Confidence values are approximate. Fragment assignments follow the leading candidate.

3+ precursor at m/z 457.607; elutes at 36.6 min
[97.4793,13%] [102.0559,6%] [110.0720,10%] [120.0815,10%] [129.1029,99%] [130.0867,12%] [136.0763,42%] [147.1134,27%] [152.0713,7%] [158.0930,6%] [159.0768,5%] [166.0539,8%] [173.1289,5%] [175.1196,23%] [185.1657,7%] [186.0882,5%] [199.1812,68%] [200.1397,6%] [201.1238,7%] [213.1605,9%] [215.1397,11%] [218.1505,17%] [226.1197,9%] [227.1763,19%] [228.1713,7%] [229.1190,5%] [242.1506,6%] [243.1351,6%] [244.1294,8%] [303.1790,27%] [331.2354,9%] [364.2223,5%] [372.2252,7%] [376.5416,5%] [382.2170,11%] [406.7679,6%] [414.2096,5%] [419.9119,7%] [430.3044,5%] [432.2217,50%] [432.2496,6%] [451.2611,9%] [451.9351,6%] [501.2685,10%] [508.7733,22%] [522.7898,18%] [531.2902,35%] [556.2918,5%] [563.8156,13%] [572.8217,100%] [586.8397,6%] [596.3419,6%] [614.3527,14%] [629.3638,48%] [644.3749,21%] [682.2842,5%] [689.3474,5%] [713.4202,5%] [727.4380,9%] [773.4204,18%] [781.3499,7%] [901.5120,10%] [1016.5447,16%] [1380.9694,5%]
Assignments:
ion	m/z
Imm-E	102.0559
y1-NH3	158.0930
y1	175.1196
int(LV-CO)	185.1657
a2	199.1812
int(VE-CO)	201.1238
int(LV)	213.1605
int(EL-CO)	215.1397
b2	227.1763
int(VE)	229.1190
int(EL)	243.1351
int(KD)	244.1294
y2	303.1790
b6^2	364.2223
int(KDK)	372.2252
y9^3	382.2170
y3-H2O	414.2096
y10^3	419.9119
y3	432.2217
y7^2	451.2611
precursor-NH3^3	451.9351
int(KDKE)	501.2685
y8^2	508.7733
y4	531.2902
y9-H2O^2	563.8156
y9^2	572.8217
y10^2	629.3638
y5	644.3749
b6	727.4380
y6	773.4204
y7	901.5120
y8	1016.5447
Peptide call: LLKDKELVEQR, near certain, 99%
Mods: none | Elemental formula: C60H107N17O19 | Monoisotopic mass: 1369.7929 Da | Explained intensity: 61% | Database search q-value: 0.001 | Order not fixed by the main ion series: none

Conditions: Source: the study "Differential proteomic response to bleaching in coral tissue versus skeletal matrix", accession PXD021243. Sample conditions: organism: Montipora capitata; material: skeletal matrix; treatment: non-bleached. For digestion, trypsin was used. Fragmentation by HCD; spectra measured on Q Exactive.